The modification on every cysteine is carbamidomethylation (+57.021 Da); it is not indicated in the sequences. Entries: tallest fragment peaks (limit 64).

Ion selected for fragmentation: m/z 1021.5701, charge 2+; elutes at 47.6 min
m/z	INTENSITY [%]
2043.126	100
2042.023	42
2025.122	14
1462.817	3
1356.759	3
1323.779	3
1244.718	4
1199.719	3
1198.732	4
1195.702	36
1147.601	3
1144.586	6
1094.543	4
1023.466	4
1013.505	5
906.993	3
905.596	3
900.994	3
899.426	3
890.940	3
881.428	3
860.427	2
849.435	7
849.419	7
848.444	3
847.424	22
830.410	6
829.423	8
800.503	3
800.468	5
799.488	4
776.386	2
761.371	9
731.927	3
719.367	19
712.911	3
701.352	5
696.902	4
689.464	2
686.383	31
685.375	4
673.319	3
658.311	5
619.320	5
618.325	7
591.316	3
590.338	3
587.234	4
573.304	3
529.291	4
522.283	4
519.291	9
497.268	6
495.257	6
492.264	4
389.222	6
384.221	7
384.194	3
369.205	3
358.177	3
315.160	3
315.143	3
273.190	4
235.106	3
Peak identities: {"384.221": "b4", "389.222": "y3", "618.325": "b6", "686.383": "y6", "701.352": "b7-H2O", "712.911": "y13²⁺", "719.367": "b7", "829.423": "b8-H2O", "830.410": "b8-NH3", "847.424": "b8", "900.994": "y17²⁺", "1144.586": "b11", "1195.702": "y11", "1323.779": "y12", "1356.759": "b13"}
Peptide matches:
1. LQAAYATQPVTVLPISVDR	strong
Molecular formula: C92H152N24O28 | Calculated monoisotopic mass: 2041.1208 Da | Mass error: +2.4 ppm | From protein: Thiol:disulfide interchange protein tlpA (CCNA_02293, A0A0H3CAB2) | Location: 116-134

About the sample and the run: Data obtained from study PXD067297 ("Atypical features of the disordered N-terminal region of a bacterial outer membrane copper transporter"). The sample originates from Caulobacter vibrioides NA1000. Conditions of this sample: strain: NA1000; medium: PYE. enzyme=trypsin. Measured on timsTOF Pro.